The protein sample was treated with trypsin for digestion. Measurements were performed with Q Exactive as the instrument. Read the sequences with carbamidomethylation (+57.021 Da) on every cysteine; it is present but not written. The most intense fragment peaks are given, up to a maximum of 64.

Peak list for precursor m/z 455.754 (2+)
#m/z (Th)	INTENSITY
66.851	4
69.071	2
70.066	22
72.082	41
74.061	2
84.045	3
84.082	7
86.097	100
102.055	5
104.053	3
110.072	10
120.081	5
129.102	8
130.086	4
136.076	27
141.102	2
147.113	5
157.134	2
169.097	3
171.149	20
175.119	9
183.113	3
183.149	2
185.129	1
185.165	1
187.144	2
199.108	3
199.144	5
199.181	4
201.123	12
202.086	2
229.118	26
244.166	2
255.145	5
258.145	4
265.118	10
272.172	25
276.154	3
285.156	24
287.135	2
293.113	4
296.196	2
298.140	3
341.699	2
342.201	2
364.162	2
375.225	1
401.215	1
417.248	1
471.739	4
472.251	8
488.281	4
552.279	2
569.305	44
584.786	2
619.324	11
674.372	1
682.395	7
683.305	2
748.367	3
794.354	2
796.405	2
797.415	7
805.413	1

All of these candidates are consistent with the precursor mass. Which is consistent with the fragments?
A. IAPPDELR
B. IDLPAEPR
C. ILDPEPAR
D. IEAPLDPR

B fits best.

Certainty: confident
Peak identities: 70.07 is P immonium, 84.05 is E-H2O immonium, 86.10 is L/I immonium, 102.06 is E immonium, 141.10 is int(PA-CO), 169.10 is int(PA), 175.12 is y1, 201.12 is a2, 229.12 is b2, 255.15 is y2-NH3, 272.17 is y2, 285.16 is y5++, 298.14 is int(PAE), 341.70 is y6++, 342.20 is b3, 401.22 is y3, 472.25 is y4, 552.28 is y5-NH3, 569.31 is y5, 682.40 is y6, 797.42 is y7